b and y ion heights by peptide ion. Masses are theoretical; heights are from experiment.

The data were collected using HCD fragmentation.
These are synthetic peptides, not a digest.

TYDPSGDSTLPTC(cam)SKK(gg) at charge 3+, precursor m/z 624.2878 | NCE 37
261.156	190 = y1+
265.118	150 = b2+
380.145	170 = b3+
389.251	240 = y2+
417.711	300 = y6++
476.283	250 = y3+
477.198	30 = b4+
621.251	30 = b6+
636.313	320 = y4+
736.278	50 = b7+
737.361	350 = y5+
823.310	40 = b8+
834.414	999 = y6+
924.358	80 = b9+
947.498	70 = y7+
1135.578	20 = y9+
1250.604	10 = y10+
1307.626	20 = y11+
1394.658	20 = y12+

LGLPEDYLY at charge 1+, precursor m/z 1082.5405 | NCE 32
171.113	60 = b2+
182.081	50 = y1+
284.197	160 = b3+
295.165	150 = y2+
381.250	90 = b4+
510.292	240 = b5+
625.319	210 = b6+
788.383	549 = b7+
799.351	999 = y6+

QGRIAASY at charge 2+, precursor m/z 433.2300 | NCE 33
182.081	999 = y1+
263.658	30 = b5++
269.113	450 = y2+
299.177	30 = b6++
342.188	100 = b3+
342.693	110 = b7++
455.272	40 = b4+
526.310	200 = b5+
597.347	450 = b6+
680.373	10 = y6+
684.379	270 = b7+
737.394	70 = y7+

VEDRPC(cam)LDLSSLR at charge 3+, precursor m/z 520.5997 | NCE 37
175.119	260 = y1+
229.118	130 = b2+
288.203	40 = y2+
375.235	110 = y3+
379.169	30 = b6++
462.267	490 = y4+
500.246	50 = b4+
530.776	100 = y9++
575.351	519 = y5+
608.827	400 = y10++
666.340	759 = y11++
690.378	290 = y6+
730.862	999 = y12++
757.330	330 = b6+
803.462	90 = y7+
870.414	30 = b7+
963.493	50 = y8+
985.441	220 = b8+
1060.546	230 = y9+

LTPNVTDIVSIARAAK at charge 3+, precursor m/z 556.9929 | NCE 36
147.113	230 = y1+
215.139	300 = b2+
358.724	70 = y7++
408.259	40 = y8++
445.288	40 = y4+
464.801	30 = y9++
516.325	250 = y5+
522.314	40 = y10++
572.838	170 = y11++
622.372	140 = y12++
629.409	220 = y6+
679.394	110 = y13++
716.441	999 = y7+
727.920	200 = y14++
815.510	500 = y8+
928.594	230 = y9+
1043.621	170 = y10+
1144.668	300 = y11+
1243.737	80 = y12+

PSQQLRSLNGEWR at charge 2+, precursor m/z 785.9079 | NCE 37
175.119	689 = y1+
185.092	100 = b2+
313.151	130 = b3+
361.198	999 = y2+
441.209	130 = b4+
547.262	140 = y4+
661.305	180 = y5+
710.394	80 = b6+
774.389	120 = y6+
861.421	360 = y7+
1081.575	70 = b10+
1210.617	619 = b11+
1396.697	50 = b12+

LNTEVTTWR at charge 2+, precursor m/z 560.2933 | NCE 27
175.119	60 = y1+
228.134	480 = b2+
329.182	110 = b3+
361.198	60 = y2+
446.730	40 = y7++
458.225	60 = b4+
462.246	140 = y3+
503.751	20 = y8++
557.293	30 = b5+
563.294	649 = y4+
662.362	689 = y5+
791.405	410 = y6+
892.452	999 = y7+
1006.495	200 = y8+

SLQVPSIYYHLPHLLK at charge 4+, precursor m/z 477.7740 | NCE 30
147.113	200 = y1+
201.123	559 = b2+
260.197	210 = y2+
304.200	50 = y5++
329.182	440 = b3+
360.742	40 = y6++
373.281	130 = y3+
395.226	50 = y9+++
428.250	190 = b4+
429.271	250 = y7++
494.282	669 = y12+++
510.340	90 = y4+
510.803	190 = y8++
525.303	30 = b5+
592.335	390 = y9++
607.393	999 = y5+
612.335	100 = b6+
648.877	180 = y10++
692.393	420 = y11++
720.477	290 = y6+
740.919	779 = y12++
790.453	30 = y13++
857.536	240 = y7+
1020.599	140 = y8+
1183.662	100 = y9+

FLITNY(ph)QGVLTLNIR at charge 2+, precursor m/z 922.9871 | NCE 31
175.119	240 = y1+
261.160	899 = b2+
374.244	80 = b3+
402.246	350 = y3+
475.292	70 = b4+
515.330	370 = y4+
616.378	579 = y5+
685.845	60 = y11++
729.462	909 = y6+
736.369	60 = y12++
828.530	240 = y7+
885.552	999 = y8+
1013.610	749 = y9+
1256.640	460 = y10+
1370.683	529 = y11+
1471.730	659 = y12+
1584.815	90 = y13+

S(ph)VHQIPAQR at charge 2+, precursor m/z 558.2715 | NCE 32
175.119	180 = y1+
303.178	20 = y2+
374.215	40 = y3+
404.133	90 = b3+
425.238	709 = y7++
471.267	999 = y4+
474.772	50 = y8++
532.192	80 = b4+
584.352	490 = y5+
645.276	60 = b5+
712.410	929 = y6+
849.469	70 = y7+

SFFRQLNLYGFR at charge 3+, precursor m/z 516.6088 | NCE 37
175.119	579 = y1+
235.108	220 = b2+
379.209	809 = y3+
538.277	200 = b4+
542.272	999 = y4+
655.356	390 = y5+
657.359	779 = y10++
666.336	280 = b5+
730.893	70 = y11++
769.399	320 = y6+
779.420	250 = b6+
893.463	440 = b7+
1010.542	60 = y8+